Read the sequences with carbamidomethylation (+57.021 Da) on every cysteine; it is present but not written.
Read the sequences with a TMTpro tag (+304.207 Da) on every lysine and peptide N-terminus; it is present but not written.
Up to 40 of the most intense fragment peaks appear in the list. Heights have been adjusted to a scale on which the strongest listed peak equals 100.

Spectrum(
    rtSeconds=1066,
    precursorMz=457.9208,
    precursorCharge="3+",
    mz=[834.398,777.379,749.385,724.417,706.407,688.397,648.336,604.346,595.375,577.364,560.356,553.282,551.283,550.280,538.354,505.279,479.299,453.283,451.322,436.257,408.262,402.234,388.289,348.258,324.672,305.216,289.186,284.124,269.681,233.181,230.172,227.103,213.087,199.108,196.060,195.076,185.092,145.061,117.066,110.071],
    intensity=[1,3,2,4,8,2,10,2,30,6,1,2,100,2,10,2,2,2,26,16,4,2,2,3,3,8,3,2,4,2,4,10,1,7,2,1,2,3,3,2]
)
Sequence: MDPEGSK
Confidence: confident, 99%
Runners-up: none close
PTMs: only the fixed ones
Monoisotopic mass: 1370.7361 Da
Precursor mass error: +3.3 ppm
Matched intensity: 88%
Backbone bonds with an ion: 6 of 6
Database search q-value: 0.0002
Protein match: Glyoxalase domain-containing protein 4 (GLOD4, Q9HC38)
Position in protein: 282-288
Protein's organism: Homo sapiens
Residues whose order the peaks leave open: none
Fragment matches: 551.28 [b2] | 595.38 [y3] | 451.32 [y1] | 436.26 [b1] | 648.34 [b3] | 538.35 [y2] | 227.10 [internal-PE] | 305.22 [whole tag] | 706.41 [y4-H2O] | 199.11 [internal-PE-CO] | 577.36 [y3-H2O] | 269.68 [y2^2+] | 408.26 [a1] | 724.42 [y4] | 117.07 [internal-GS-CO] | 289.19 [y3-H2O^2+] | 145.06 [internal-GS] | 777.38 [b4] | 185.09 [internal-DP-CO] | 749.39 [a4] | 402.23 [y5-H2O^2+] | 284.12 [internal-PEG] | 834.40 [b5] | 213.09 [internal-DP]

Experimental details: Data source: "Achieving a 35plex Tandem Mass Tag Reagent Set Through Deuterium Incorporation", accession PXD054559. Material from Homo sapiens was analysed. Sample details: material: cells. Digestion of the proteins employed trypsin. Which fragmentation method? HCD.